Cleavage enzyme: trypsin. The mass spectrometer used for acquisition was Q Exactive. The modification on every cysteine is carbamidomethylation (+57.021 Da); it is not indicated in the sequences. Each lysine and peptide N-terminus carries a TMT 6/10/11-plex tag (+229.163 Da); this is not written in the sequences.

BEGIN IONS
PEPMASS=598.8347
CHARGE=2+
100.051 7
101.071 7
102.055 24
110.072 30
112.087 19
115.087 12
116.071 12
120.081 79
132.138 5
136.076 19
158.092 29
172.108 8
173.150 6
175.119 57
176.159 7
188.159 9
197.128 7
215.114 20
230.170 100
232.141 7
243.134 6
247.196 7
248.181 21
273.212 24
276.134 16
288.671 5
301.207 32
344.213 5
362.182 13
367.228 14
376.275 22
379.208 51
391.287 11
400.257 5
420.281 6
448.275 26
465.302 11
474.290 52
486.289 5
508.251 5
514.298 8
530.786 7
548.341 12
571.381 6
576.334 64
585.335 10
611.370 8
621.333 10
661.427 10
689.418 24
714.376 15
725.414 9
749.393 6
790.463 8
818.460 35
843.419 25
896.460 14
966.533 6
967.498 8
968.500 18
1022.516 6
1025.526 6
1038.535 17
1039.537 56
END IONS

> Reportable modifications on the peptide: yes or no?
No.

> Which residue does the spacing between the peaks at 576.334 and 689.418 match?
The observed gap, 113.084, agrees with the residue mass of leucine or isoleucine (L/I), 113.084.

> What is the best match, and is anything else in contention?
AFQIEFGR (very strong, 99%)

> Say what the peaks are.
175.119  y1
232.141  y2
379.208  y3
508.251  y4
621.333  y5
749.393  y6
896.460  y7
301.207  b1
448.275  b2
576.334  b3
689.418  b4
818.460  b5
158.092  y1-NH3
215.114  y2-NH3
362.182  y3-NH3
273.212  a1
420.281  a2
548.341  a3
661.427  a4
790.463  a5
243.134  internal IE
276.134  internal FQ
101.071  imm Q
102.055  imm E
112.087  imm R-NH3
120.081  imm F
230.170  whole tag

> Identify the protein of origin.
Penicillin binding protein 1 (pbp1, A0A218M136), residues 133 to 140 (shared; other genes: 14).

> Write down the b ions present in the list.
b1, b2, b3, b4 and b5.